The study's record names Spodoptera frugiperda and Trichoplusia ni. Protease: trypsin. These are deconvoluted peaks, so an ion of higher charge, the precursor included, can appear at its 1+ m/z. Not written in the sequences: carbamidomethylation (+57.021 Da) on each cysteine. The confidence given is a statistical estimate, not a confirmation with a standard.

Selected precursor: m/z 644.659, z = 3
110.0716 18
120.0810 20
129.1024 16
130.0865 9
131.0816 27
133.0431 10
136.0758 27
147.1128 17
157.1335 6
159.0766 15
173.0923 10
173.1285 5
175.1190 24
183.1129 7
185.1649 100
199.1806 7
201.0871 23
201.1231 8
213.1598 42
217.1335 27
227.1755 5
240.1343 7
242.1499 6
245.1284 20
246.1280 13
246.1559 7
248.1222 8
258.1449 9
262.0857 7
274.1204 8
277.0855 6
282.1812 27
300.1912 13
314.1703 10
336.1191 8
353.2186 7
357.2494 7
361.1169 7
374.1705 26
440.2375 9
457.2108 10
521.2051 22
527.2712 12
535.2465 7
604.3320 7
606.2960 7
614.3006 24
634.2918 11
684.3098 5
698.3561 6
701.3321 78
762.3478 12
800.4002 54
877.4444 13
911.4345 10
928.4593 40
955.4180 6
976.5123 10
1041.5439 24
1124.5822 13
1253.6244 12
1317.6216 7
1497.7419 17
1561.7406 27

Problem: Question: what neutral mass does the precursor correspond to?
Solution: Using (m/z − 1.00728) × 3, the mass is 1930.955 Da.

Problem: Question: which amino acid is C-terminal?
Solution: R = arginine.

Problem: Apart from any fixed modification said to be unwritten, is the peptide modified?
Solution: Yes, list oxidation on M8.

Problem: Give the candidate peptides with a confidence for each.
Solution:
1. VLSAPFEM(ox)LQVSSSGHAR: firm, 99%

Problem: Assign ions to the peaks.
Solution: [(110.0716, "H immonium"), (120.0810, "F immonium"), (131.0816, "int SA-CO"), (159.0766, "int SA"), (173.1285, "int LS-CO"), (175.1190, "y1"), (183.1129, "int LS-H2O"), (185.1649, "a2"), (201.1231, "int LS"), (213.1598, "b2"), (217.1335, "int PF-CO"), (242.1499, "int LQ"), (245.1284, "int PF"), (246.1559, "y2"), (277.0855, "int EM(ox)"), (282.1812, "b3-H2O"), (300.1912, "b3"), (353.2186, "b4-H2O"), (374.1705, "int PFE"), (440.2375, "y4"), (521.2051, "int PFEM(ox)"), (527.2712, "y5"), (614.3006, "y6"), (634.2918, "int PFEM(ox)L"), (684.3098, "y7-NH3"), (701.3321, "y7"), (762.3478, "int PFEM(ox)LQ"), (800.4002, "y8"), (911.4345, "y9-NH3"), (928.4593, "y9"), (1041.5439, "y10"), (1124.5822, "y11-CH4SO"), (1253.6244, "y12-CH4SO"), (1317.6216, "y12"), (1497.7419, "y14-CH4SO"), (1561.7406, "y14")]

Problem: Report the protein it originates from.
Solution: Nuclear pore membrane glycoprotein 210 (LOC118272255, A0A9R0ETW6, Spodoptera frugiperda), residues 499 to 516; it is shared, with other genes numbering 1.

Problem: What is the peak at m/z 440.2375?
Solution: What appears at m/z 440.2375 is y4, namely the last 4 residues (GHAR), charge 1+.

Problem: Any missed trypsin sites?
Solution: Count: 0.

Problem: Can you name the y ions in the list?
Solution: y1, y2, y4, y5, y6, y7, y8, y9, y10, y12 and y14.